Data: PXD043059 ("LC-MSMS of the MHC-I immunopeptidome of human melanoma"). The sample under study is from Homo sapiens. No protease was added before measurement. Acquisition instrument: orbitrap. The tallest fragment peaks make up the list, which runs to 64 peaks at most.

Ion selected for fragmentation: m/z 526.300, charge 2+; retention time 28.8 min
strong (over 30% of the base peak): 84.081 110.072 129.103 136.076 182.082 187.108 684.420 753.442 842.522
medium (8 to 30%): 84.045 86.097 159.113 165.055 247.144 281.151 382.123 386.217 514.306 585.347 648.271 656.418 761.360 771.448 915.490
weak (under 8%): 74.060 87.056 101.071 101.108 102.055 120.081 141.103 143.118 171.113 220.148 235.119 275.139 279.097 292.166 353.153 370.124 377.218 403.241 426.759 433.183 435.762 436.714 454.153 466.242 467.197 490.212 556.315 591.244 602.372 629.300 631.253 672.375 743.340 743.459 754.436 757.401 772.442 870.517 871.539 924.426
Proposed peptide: RTQKAVSVY
Estimated probability: 0.99
Alternatives: -
Modifications: none | Calculated mass: 1050.5822 Da | Explained intensity: 51% | Backbone bonds with an ion: 6 of 8 | Protein: Piercer of microtubule wall 1 protein (PIERCE1, Q5BN46) | Location: 48-56 | Taxon: Homo sapiens
Labelled peaks:
* 74.060 = immonium T
* 84.045 = immonium Q-NH3
* 84.081 = immonium K-NH3
* 101.071 = immonium Q
* 101.108 = immonium K
* 136.076 = immonium Y
* 182.082 = y1
* 281.151 = y2
* 377.218 = b7-H2O²⁺
* 386.217 = b3
* 426.759 = b8-H2O²⁺
* 435.762 = b8²⁺
* 514.306 = b4
* 585.347 = b5
* 656.418 = a6
* 684.420 = b6
* 743.459 = a7
* 753.442 = b7-H2O
* 771.448 = b7
* 842.522 = a8
* 870.517 = b8